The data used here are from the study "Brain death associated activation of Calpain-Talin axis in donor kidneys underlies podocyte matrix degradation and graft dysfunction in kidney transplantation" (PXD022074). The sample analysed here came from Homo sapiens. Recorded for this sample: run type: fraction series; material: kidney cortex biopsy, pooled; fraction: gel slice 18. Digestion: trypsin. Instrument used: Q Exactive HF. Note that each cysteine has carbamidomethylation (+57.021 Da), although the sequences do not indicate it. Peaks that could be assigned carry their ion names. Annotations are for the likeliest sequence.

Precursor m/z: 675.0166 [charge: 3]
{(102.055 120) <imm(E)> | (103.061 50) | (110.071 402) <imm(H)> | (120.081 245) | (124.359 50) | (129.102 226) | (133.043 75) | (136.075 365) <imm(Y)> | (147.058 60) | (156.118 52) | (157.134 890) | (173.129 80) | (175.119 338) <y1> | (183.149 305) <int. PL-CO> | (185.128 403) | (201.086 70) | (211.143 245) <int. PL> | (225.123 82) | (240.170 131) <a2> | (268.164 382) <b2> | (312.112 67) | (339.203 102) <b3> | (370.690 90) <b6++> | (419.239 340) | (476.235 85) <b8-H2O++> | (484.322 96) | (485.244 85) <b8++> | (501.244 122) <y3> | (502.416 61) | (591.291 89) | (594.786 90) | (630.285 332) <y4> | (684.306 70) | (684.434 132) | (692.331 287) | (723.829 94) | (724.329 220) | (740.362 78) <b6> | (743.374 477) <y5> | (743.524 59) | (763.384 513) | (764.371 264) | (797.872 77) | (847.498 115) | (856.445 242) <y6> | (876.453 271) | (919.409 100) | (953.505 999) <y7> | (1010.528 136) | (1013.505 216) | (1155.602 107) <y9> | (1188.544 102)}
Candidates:
- [Delta:H(2)C(2)]-LQAYHTQTTPLIEYYR (90%)
Explained intensity: 47% | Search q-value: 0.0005 | Protein match: Adenylate kinase 2, mitochondrial (AK2, P54819) | Residues: 187-202